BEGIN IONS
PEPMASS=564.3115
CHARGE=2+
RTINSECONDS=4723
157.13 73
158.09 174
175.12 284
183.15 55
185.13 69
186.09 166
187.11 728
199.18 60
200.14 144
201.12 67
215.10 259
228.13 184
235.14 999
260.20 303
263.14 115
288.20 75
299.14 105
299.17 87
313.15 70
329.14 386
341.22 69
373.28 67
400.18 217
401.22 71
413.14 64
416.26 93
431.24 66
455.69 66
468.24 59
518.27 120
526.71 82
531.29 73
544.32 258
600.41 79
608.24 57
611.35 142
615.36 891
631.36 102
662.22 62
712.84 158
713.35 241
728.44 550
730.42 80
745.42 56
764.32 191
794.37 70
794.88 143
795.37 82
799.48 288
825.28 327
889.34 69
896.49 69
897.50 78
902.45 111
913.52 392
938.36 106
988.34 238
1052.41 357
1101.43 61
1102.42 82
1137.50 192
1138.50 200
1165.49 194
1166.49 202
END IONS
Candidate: DVNALAQQLR
Reliability: 0.99
Not ruled out: nothing close
Molecular formula: C47H82N16O16
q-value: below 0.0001
Species: Ruegeria pomeroyi
Observed mass: 1126.608 Da
Residues the ladder does not order: D1-V2
Marked peaks: 157.13 -> internal AL-CO, 158.09 -> y1-NH3, 175.12 -> y1, 185.13 -> internal AL, 186.09 -> internal NA, 187.11 -> a2, 215.10 -> b2, 288.20 -> y2, 299.17 -> internal NAL, 329.14 -> b3, 400.18 -> b4, 416.26 -> y3, 544.32 -> y4, 615.36 -> y5, 728.44 -> y6, 799.48 -> y7, 896.49 -> y8-NH3, 897.50 -> y8-NH3 13C, 913.52 -> y8

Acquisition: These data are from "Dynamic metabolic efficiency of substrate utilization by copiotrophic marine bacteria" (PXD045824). Species listed for the study: Alteromonas macleodii and Ruegeria pomeroyi DSS-3. Sample conditions: strain: DSS-3; material: cells; medium: acetate. Proteins were digested with trypsin. The peptides were measured on Orbitrap Fusion.